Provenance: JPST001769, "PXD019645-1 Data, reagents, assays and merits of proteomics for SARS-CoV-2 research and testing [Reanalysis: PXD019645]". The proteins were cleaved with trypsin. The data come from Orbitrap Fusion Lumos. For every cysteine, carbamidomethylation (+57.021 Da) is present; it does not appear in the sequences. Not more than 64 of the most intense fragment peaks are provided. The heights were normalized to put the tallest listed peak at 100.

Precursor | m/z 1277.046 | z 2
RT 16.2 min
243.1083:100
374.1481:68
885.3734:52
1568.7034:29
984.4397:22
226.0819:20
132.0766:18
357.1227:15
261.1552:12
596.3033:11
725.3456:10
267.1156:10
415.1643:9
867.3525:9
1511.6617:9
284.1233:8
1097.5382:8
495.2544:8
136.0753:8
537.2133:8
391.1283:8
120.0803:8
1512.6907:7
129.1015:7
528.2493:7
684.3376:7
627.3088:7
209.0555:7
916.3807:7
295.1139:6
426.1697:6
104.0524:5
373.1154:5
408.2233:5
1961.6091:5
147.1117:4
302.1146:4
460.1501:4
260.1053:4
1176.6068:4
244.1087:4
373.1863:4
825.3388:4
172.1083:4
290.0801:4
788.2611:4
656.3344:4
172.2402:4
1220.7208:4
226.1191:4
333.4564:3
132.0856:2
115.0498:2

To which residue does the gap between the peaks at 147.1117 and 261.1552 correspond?
Taking the difference yields 114.0435, in agreement with asparagine (N), residue mass 114.0429.

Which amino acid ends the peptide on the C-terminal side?
Lysine, K.

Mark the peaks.
243.1083 b2, 374.1481 b3, 885.3734 y7, 1568.7034 y14, 984.4397 y8, 226.0819 b2-NH3, 357.1227 b3-NH3, 261.1552 y2, 596.3033 y5, 725.3456 y6, 415.1643 internal PGEM, 284.1233 internal PGE, 1097.5382 y9, 495.2544 y4, 136.0753 imm(Y), 537.2133 b4, 391.1283 internal CET, 120.0803 imm(F), 129.1015 y1-H2O, 528.2493 internal PGEML, 104.0524 imm(M), 373.1154 internal CET-H2O, 408.2233 y3, 147.1117 y1, 302.1146 internal DW, 260.1053 internal QM, 244.1087 internal WG, 373.1863 internal LVC, 290.0801 internal CE

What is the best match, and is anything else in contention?
1. NQMYFDWGPGEMLVCETSFNK, very high, 99%